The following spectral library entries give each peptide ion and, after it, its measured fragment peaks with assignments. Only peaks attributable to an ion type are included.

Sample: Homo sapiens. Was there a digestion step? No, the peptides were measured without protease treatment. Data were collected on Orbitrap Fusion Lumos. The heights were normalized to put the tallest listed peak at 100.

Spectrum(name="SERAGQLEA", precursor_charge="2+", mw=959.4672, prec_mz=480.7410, Mz=[629.302, 742.387, 714.392, 201.088, 871.430, 102.055, 601.308, 725.361, 612.276, 243.135, 843.435, 501.243, 219.098, 373.184, 744.403, 611.292, 854.404, 215.140, 189.088, 444.222, 217.083, 362.692, 332.183, 427.213, 257.125, 413.227], h=[100, 96, 71, 32, 20, 12, 12, 10, 9, 8, 6, 5, 5, 5, 4, 4, 4, 3, 3, 2, 2, 2, 2, 1, 1, 1], assignment=["b6+", "b7+", "a7+", "y2-H2O+", "b8+", "immonium E", "a6+", "b7-NH3+", "b6-NH3+", "internal LE", "a8+", "b5+", "y2+", "b3+", "y7+", "b6-H2O+", "b8-NH3+", "internal LE-CO", "a2+", "b4+", "b2+", "b7-H2O++", "y3+", "b8-H2O++", "internal AGQ", "internal RAGQ"])
Reliability: 99%